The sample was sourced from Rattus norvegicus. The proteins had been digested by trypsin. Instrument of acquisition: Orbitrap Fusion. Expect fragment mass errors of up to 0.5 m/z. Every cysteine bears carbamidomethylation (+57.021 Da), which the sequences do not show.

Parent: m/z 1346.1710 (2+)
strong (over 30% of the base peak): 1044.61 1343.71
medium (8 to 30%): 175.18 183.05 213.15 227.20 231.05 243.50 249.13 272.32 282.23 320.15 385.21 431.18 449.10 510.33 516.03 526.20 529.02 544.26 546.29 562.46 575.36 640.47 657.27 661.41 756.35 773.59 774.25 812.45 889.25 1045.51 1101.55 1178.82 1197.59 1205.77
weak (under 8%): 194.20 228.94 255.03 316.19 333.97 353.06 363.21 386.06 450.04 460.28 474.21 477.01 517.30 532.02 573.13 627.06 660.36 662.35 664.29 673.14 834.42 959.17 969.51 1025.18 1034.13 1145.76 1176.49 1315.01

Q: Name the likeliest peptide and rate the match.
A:
1. EFGDLLVDNMDVPTTPLSAYQIPR, confident

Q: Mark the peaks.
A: 175.18 [y1]; 249.13 [a2]; 255.03 [y2-17]; 272.32 [y2]; 316.19 [b3-18]; 333.97 [b3]; 385.21 [y3]; 431.18 [b4-18]; 449.10 [b4]; 544.26 [b5-18]; 562.46 [b5]; 657.27 [b6-18]; 756.35 [b7-18]; 774.25 [b7]; 834.42 [y7]; 889.25 [b8]; 1044.61 [y9]; 1045.51 [y9 isotope]; 1145.76 [y10]; 1343.71 [y12]

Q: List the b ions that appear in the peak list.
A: b3, b4, b5, b7 and b8.

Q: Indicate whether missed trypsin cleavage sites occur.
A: None.

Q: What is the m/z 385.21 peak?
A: m/z 385.21 represents y3, namely the last 3 residues (IPR), charge 1+.

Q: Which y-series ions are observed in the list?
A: y1, y2, y3, y7, y9, y10 and y12.